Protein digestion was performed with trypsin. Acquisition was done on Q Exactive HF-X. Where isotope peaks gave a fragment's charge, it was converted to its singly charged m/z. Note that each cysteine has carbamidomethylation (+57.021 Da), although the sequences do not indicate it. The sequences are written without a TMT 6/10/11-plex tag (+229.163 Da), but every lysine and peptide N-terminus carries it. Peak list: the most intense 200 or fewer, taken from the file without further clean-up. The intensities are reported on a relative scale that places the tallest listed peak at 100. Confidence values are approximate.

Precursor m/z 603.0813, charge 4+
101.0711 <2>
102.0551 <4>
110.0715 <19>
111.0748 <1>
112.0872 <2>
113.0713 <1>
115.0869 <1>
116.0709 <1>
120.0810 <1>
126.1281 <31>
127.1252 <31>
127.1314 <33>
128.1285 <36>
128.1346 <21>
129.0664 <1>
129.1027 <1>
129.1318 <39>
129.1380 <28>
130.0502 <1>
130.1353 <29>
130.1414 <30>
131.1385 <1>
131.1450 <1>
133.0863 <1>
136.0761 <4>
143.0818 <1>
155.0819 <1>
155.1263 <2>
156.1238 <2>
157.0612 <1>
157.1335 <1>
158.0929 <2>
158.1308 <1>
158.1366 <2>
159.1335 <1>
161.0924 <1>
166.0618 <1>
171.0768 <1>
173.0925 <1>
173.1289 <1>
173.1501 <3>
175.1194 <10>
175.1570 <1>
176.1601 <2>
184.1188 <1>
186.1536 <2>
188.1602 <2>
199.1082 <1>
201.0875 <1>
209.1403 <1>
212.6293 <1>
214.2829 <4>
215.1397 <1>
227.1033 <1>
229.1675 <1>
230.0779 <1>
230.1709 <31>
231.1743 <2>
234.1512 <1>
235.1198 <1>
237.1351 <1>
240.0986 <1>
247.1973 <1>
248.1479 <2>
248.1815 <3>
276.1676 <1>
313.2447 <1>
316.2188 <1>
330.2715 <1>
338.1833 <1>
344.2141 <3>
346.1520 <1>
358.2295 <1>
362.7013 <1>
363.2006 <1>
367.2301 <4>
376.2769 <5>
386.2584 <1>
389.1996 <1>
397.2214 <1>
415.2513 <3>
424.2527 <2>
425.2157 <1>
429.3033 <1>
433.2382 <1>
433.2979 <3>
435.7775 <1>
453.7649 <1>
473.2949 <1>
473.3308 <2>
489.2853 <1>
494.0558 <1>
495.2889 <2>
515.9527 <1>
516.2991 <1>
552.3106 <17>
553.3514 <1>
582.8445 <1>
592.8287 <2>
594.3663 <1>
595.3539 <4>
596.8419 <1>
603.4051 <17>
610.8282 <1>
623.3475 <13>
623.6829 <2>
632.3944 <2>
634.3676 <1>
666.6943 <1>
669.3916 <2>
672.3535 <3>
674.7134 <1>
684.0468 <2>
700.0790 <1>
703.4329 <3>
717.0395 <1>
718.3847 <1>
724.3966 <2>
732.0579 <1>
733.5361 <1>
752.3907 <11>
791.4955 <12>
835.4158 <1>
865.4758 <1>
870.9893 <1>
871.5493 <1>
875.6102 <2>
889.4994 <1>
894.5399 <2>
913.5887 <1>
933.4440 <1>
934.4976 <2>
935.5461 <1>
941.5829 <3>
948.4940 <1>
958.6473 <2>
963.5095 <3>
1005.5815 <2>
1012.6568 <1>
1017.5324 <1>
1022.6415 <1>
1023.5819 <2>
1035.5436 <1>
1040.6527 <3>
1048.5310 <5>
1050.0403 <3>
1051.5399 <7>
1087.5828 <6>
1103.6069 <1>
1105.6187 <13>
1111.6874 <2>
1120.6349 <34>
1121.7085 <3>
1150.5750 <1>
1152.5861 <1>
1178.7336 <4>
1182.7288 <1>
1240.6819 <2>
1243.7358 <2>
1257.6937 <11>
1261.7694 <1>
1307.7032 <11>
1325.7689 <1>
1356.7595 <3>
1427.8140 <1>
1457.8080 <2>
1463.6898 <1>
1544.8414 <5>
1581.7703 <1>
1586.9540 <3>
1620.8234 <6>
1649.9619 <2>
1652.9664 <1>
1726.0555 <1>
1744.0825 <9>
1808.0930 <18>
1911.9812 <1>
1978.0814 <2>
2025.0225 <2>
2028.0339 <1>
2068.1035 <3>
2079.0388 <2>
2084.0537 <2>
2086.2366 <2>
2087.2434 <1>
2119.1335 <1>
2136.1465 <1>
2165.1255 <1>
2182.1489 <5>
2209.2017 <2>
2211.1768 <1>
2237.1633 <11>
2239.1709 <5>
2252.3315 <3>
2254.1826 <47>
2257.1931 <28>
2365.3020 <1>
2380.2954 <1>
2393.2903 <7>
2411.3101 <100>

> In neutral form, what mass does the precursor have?
From (m/z − 1.00728) × 4 we get 2408.296 Da.

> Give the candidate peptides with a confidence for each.
HGAGAEISTVHPEQYAKR
Probability: 0.99
Other possibilities: n/a

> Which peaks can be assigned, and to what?
m/z 175.1194: y1
m/z 894.5399: y5
m/z 1023.5819: y6
m/z 1120.6349: y7
m/z 1257.6937: y8
m/z 1356.7595: y9
m/z 1457.8080: y10
m/z 1544.8414: y11
m/z 367.2301: b1
m/z 184.1188: b1²⁺
m/z 424.2527: b2
m/z 212.6293: b2²⁺
m/z 495.2889: b3
m/z 248.1479: b3²⁺
m/z 552.3106: b4
m/z 623.3475: b5
m/z 752.3907: b6
m/z 865.4758: b7
m/z 433.2382: b7²⁺
m/z 158.0929: y1-NH3
m/z 1103.6069: y7-NH3
m/z 934.4976: b8-H2O
m/z 1035.5436: b9-H2O
m/z 595.3539: a5
m/z 724.3966: a6
m/z 338.1833: int(TVH)
m/z 425.2157: int(STVH)
m/z 101.0711: imm. Q
m/z 102.0551: imm. E
m/z 110.0715: imm. H
m/z 112.0872: imm. R-NH3
m/z 136.0761: imm. Y
m/z 230.1709: cleaved tag
m/z 126.1281: tag reporter
m/z 127.1252: tag reporter
m/z 127.1314: tag reporter
m/z 128.1285: tag reporter
m/z 128.1346: tag reporter
m/z 129.1318: tag reporter
m/z 129.1380: tag reporter
m/z 130.1353: tag reporter
m/z 130.1414: tag reporter
m/z 131.1385: tag reporter
m/z 131.1450: tag reporter
m/z 111.0748: imm. H 13C
m/z 231.1743: cleaved tag 13C

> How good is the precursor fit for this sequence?
Calculated m/z 603.0814 implies an error of -0.2 ppm.